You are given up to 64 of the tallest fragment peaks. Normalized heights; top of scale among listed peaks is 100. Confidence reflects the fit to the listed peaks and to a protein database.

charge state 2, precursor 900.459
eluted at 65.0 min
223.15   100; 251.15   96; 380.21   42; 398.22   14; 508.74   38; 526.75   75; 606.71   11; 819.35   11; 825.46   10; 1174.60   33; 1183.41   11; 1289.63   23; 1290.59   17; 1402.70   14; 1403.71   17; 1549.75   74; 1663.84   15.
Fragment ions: y7 = 825.46, y10 +GYE = 1174.60, y12 +ID = 1402.70, y13 +F = 1549.75, b2 +HL = 251.15, b3 +F = 398.22, b3-H2O = 380.21, a2 = 223.15, y12 M+1 = 1403.71
Top hit: HLFIDGYEVAVAYFR (confidence 0.90)
Modified residues: none
Elemental formula: C87H122N20O22
Share of listed intensity explained: 66%
Bond coverage: 4 of 14
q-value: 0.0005

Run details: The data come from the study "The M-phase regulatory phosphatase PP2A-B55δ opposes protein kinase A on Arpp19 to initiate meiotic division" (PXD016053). Species sampled: Xenopus laevis. The peptides come from proteins digested with trypsin. Measurements were performed with Q Exactive Plus as the instrument.